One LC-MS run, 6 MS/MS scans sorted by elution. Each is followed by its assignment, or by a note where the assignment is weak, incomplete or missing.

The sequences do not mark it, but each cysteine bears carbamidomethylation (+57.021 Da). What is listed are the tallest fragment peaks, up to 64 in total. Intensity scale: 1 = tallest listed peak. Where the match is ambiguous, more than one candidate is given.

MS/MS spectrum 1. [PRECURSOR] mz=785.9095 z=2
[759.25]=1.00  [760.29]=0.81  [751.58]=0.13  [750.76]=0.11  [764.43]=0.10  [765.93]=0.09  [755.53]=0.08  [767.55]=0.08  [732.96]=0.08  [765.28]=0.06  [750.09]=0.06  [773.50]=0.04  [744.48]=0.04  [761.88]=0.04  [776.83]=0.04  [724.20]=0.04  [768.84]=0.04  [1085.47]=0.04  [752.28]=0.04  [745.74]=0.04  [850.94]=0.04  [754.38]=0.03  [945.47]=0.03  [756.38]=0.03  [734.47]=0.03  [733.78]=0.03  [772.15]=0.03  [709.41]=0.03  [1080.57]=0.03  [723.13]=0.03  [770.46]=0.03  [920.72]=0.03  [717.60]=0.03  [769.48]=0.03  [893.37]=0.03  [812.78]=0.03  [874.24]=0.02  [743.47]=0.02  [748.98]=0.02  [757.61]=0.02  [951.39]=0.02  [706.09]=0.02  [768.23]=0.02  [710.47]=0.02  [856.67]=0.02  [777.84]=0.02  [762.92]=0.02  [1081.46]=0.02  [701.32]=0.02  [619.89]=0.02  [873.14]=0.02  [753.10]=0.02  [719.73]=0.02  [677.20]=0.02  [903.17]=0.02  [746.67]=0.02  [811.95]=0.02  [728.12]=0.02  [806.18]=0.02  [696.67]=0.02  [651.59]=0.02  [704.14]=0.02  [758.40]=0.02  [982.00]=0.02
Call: IRNPWGQVEWTGK (fairly high)
Peak identities: 1080.57 b9 | 951.39 b8 | 1081.46 b9 M+1

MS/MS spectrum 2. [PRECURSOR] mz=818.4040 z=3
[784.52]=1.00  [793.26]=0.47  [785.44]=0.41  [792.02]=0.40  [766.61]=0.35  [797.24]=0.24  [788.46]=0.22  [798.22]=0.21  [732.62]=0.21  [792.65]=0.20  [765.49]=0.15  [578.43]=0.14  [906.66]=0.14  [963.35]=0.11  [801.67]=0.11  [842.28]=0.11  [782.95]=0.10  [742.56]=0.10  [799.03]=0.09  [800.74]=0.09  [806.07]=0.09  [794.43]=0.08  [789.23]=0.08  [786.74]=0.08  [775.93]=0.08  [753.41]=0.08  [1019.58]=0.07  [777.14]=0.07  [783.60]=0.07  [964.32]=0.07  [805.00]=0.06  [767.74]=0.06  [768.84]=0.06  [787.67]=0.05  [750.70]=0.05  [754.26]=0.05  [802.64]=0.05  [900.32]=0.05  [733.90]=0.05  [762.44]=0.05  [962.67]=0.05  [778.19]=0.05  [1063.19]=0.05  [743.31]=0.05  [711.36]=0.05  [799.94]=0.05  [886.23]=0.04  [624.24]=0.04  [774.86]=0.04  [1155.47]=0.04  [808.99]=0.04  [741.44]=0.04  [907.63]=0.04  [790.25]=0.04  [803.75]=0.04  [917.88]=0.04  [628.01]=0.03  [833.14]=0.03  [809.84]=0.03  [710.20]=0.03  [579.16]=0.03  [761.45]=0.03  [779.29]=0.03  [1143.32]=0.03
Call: IGTGSLLEDPSLDPSASAGPHEFR (fairly high)
Peak identities: 784.52 y15++ | 578.43 y11++ | 906.66 y17++ | 963.35 y18++ | 842.28 y16++ | 1019.58 y19++ | 900.32 y8 | 1063.19 y20++ | 1155.47 y11

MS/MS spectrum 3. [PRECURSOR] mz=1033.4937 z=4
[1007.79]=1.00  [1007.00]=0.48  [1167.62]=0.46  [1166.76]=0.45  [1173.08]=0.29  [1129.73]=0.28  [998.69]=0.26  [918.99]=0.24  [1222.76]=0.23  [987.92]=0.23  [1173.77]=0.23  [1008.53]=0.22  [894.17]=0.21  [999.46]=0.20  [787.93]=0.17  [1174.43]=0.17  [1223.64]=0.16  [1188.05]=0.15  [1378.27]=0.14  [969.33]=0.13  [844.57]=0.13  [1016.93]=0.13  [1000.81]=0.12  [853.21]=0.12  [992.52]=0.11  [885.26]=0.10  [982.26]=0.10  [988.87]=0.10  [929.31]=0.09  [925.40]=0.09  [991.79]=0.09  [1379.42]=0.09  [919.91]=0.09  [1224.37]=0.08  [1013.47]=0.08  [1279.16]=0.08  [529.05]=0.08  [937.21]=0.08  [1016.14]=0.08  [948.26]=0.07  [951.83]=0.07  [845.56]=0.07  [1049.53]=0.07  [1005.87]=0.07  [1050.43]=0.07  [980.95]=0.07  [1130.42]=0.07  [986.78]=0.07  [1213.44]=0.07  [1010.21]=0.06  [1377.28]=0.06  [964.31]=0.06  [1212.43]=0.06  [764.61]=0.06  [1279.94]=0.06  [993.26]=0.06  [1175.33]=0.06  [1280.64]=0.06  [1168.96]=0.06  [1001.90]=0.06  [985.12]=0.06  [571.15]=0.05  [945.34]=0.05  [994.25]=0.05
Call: [Gln->pyro-Glu]-QAFLQGPKPGQQDPVLVSCDGSASCTVVECELREMVR (fairly high)
Peak identities: 1173.08 y20++ | 1129.73 y19++ | 1222.76 y21++ | 1008.53 b19-H2O++ | 894.17 b17++ | 787.93 b15++ | 844.57 b16++ | 853.21 b8 | 991.79 y17++ | 1279.16 y22++ | 937.21 b18++ | 1049.53 y18++ | 1377.28 y24++ | 571.15 b5

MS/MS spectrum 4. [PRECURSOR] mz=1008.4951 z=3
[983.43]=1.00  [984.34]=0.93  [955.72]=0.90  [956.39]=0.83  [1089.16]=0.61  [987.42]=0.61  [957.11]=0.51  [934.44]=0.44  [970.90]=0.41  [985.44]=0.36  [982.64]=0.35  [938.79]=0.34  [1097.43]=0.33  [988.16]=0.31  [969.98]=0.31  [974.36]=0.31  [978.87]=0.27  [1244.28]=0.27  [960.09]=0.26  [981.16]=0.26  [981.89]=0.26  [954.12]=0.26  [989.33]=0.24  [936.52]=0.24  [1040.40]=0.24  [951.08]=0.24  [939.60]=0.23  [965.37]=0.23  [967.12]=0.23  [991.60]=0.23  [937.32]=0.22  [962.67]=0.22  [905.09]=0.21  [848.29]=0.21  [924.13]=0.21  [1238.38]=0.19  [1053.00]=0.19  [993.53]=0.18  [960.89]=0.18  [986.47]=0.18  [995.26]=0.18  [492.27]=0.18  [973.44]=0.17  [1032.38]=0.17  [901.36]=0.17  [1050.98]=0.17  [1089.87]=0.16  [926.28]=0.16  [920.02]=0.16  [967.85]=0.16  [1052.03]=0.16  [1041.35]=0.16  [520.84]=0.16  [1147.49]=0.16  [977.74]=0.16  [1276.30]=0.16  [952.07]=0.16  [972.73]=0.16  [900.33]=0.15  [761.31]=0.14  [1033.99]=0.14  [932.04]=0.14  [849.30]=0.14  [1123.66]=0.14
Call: IFECQGLPIVNGQCDPYATVTLAGPFR (low)
Peak identities: 983.43 y18++ | 987.42 b17-H2O++ | 934.44 y17++ | 1040.40 y19++ or b9-H2O | 848.29 b7 or y15++ | 1032.38 b18++ or y10 | 761.31 y7

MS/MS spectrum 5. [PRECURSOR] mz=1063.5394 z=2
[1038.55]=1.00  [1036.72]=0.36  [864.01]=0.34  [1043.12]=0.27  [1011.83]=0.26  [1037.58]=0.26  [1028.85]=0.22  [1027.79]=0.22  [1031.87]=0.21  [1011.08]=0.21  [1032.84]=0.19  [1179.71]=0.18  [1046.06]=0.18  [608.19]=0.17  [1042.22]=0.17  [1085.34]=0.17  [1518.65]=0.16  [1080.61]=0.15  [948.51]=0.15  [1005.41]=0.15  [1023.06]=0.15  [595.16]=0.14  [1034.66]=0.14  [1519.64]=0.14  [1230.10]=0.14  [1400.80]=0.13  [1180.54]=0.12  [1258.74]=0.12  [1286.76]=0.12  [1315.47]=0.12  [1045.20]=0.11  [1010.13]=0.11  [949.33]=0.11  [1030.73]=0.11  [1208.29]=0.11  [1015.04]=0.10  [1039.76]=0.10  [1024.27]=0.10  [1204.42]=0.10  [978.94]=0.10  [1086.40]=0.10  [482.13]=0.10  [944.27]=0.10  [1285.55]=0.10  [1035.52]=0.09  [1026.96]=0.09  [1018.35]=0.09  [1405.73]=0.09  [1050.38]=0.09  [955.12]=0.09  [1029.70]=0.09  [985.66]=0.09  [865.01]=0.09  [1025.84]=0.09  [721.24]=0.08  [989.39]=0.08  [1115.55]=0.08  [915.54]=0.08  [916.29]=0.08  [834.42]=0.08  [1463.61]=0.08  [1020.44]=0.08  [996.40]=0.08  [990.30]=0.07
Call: [Gln->pyro-Glu]-QQLELMDTVHNLISLCTK (fairly high)
Peak identities: 608.19 y5 | 1085.34 y9 | 1518.65 b13 | 948.51 y8 | 595.16 b5 | 1519.64 b13 M+1 | 1400.80 y12 | 949.33 y8 M+1 | 1086.40 y9 M+1 | 482.13 b4 | 1285.55 y11 | 1405.73 b12 | 721.24 y6 | 834.42 y7

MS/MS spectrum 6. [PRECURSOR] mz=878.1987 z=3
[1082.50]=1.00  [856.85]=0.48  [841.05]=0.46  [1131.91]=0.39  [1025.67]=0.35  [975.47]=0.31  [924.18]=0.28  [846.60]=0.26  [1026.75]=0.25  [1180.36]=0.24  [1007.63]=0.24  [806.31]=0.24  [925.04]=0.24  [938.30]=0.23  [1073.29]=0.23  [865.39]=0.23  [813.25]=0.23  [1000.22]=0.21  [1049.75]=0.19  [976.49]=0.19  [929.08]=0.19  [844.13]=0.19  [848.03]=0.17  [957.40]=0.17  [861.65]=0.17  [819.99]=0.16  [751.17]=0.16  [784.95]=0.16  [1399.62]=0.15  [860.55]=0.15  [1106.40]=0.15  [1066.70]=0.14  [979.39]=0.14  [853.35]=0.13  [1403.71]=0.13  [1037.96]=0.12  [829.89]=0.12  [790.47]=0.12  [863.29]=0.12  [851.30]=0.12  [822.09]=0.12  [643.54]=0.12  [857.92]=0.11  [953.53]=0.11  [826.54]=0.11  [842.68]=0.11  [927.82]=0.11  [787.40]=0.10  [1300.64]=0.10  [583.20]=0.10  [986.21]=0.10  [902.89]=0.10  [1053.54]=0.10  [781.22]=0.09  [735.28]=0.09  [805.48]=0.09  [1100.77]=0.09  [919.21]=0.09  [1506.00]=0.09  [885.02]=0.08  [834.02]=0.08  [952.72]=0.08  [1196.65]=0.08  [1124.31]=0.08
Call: SGLLVLTTPLATLAARLPPILTSASR (fairly high)
Peak identities: 1082.50 y21++ | 1131.91 y22++ | 1025.67 y20++ | 975.47 y19++ | 846.60 b17++ | 1000.22 b20++ | 1066.70 b11 | 583.20 b6

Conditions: Digestion enzyme: trypsin. Peptides were fragmented with CID. Fragment masses are of low resolution, good to about 0.5 m/z.